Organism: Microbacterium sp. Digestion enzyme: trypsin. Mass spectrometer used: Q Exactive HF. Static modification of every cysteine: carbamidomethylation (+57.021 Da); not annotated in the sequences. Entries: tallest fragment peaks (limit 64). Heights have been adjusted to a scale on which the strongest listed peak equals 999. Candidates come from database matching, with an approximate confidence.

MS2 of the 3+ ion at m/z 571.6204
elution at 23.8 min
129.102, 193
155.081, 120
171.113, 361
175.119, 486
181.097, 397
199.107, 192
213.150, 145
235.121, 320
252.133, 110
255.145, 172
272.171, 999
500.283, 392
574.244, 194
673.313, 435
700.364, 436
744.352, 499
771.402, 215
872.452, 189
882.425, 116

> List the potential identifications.
KSGDDAVAPTAEAVEPR [confident]

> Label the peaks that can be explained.
m/z 171.113: int(AV)
m/z 175.119: y1
m/z 199.107: b2-NH3
m/z 255.145: b3-H2O
m/z 272.171: y2
m/z 500.283: y4
m/z 574.244: b6
m/z 673.313: b7
m/z 700.364: y6
m/z 744.352: b8
m/z 771.402: y7
m/z 872.452: y8

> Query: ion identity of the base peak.
m/z 272.171 represents y2, namely the last 2 residues (PR), charge 1+.